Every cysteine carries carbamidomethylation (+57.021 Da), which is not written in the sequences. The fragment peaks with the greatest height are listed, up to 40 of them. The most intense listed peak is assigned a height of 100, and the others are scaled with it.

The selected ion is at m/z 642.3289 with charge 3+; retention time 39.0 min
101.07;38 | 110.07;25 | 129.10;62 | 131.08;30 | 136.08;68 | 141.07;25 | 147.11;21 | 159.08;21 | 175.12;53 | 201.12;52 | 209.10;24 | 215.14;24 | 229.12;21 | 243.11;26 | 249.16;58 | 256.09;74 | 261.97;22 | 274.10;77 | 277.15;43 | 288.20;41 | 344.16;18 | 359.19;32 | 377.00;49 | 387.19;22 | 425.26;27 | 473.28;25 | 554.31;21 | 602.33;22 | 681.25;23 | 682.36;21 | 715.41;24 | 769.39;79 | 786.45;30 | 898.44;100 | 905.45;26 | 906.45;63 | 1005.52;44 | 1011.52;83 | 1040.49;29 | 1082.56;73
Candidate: ASDILTNQALESQEHLR
Assignment confidence: 99%
Modifications: none; Share of listed intensity explained: 61%; Backbone bonds with an ion: 12 of 16; Protein: Centrosomal protein of 295 kDa (CEP295, Q9C0D2); Residues: 695-711; Species: Homo sapiens; Precursor neutral mass: 1923.965 Da
Assignments: {"101.07": "imm. Q", "110.07": "imm. H", "131.08": "a2", "141.07": "b2-H2O", "159.08": "b2", "175.12": "y1", "201.12": "int DI-CO", "215.14": "int LT", "229.12": "int DI", "243.11": "int NQ", "256.09": "b3-H2O", "274.10": "b3", "288.20": "y2", "344.16": "int TNQ", "359.19": "a4", "387.19": "b4", "425.26": "y3", "554.31": "y4", "682.36": "y5", "769.39": "y6", "898.44": "y7", "1011.52": "y8", "1082.56": "y9"}

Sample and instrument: The biological source of the sample is Homo sapiens. Sample conditions: material: purified centrosomes; extract: centrosome fraction; method: nanoLC-MS/MS, Q Exactive. Cleavage enzyme: trypsin. Fragmentation was done with HCD.